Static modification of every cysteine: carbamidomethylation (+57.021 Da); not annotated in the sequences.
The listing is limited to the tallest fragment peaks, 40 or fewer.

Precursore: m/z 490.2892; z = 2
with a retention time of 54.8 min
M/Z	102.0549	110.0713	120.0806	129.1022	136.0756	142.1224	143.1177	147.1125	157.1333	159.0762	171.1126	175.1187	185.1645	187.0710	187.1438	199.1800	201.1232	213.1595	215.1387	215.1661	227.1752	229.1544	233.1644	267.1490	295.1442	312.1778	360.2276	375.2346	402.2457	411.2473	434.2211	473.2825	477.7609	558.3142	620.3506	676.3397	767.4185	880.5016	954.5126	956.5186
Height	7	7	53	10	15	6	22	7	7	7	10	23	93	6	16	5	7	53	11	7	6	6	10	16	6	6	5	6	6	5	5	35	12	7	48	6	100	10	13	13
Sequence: VLFFAQVR (99%)
Mass error: -1.3 ppm
Share of listed intensity explained: 65%
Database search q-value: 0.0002
From protein: Molybdopterin synthase sulfur carrier subunit (moaD, P30748)
Measured neutral mass: 978.564 Da
Order taken from the database: Q6-V7
Fragment assignments:
120.08 → immonium F
175.12 → y1+
185.16 → a2+
213.16 → b2+
267.15 → FF-CO internal
295.14 → FF internal
360.23 → b3+
402.25 → y3+
473.28 → y4+
620.35 → y5+
767.42 → y6+
880.50 → y7+

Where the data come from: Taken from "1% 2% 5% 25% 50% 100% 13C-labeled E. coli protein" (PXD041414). Sample origin: Escherichia coli. Protein digestion was performed with trypsin. Acquired on Orbitrap Fusion with HCD.